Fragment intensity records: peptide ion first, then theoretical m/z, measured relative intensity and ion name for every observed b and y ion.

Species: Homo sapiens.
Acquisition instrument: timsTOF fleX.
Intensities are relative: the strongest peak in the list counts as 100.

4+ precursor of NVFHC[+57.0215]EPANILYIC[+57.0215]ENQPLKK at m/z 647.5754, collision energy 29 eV
(478.2082) 80 b8++
(485.3446) 45 y4+
(508.7633) 94 y8++
(535.2296) 78 b9++
(565.3054) 59 y9++
(613.4032) 34 y5+
(646.8370) 100 y10++
(658.2766) 13 b5+
(703.3790) 78 y11++
(727.4461) 14 y6+
(759.9211) 80 y12++
(787.3192) 57 b6+
(816.9425) 57 y13++
(852.4611) 44 y14++
(856.4887) 41 y7+
(900.9875) 86 y15++
(955.4091) 43 b8+
(1016.5193) 19 y8+
(1069.4520) 47 b9+

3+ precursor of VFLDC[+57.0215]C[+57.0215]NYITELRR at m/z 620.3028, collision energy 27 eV
(247.1441) 18 b2+
(360.2282) 16 b3+
(612.8113) 31 y9++
(674.3944) 11 y5+
(692.8267) 25 y10++
(750.3401) 47 y11++
(795.3164) 11 b6+
(806.8821) 100 y12++
(842.8947) 16 b13++
(880.4164) 23 y13++

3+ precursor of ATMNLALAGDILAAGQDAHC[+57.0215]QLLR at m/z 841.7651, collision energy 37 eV
(304.1326) 33 b3+
(418.1755) 66 b4+
(529.3456) 26 y4+
(531.2595) 53 b5+
(599.2933) 38 y10++
(602.2966) 29 b6+
(634.8118) 78 y11++
(670.3304) 60 y12++
(715.3807) 24 b7+
(786.4178) 36 b8+
(826.4352) 32 y6+
(843.4393) 56 b9+
(869.4387) 44 y16++
(897.4724) 24 y7+
(904.9572) 82 y17++
(961.4993) 67 y18++
(997.0178) 100 y19++
(1053.5598) 27 y20++
(1071.5503) 33 b11+
(1110.5813) 29 y21++
(1197.5793) 26 y10+
(1268.6165) 6 y11+